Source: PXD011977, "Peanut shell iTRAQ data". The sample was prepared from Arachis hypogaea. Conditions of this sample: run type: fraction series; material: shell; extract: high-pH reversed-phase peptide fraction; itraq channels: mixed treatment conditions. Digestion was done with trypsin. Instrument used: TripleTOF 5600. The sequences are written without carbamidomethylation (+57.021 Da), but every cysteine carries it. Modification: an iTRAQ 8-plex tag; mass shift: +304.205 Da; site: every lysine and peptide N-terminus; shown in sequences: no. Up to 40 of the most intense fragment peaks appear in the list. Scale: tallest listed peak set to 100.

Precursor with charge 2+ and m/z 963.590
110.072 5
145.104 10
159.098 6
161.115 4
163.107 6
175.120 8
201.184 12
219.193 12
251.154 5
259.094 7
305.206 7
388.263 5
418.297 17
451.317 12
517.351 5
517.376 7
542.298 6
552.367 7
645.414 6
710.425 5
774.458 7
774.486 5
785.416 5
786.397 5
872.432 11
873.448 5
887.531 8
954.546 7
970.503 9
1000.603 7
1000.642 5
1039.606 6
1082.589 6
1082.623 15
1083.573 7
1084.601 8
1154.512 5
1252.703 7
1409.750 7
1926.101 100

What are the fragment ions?
b_1 = 418.297; y_1 = 451.317; y_2 = 552.367; b_3 = 645.414; y_4 = 710.425; b_4 = 774.458; b_6 = 1000.642; y_7 = 1039.606

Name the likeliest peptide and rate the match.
{"LVQEIISEGTTK": "almost certain, 99%"}

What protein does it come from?
Bifunctional dihydrofolate reductase-thymidylate synthase (Ahy_B03g068074, A0A445A8S9), residues 254 to 265; number of other genes with the same peptide: 1.

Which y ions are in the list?
y1, y2, y4 and y7.

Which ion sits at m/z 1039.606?
The signal at m/z 1039.606 corresponds to y_7, namely the last 7 residues (ISEGTTK), charge 1+.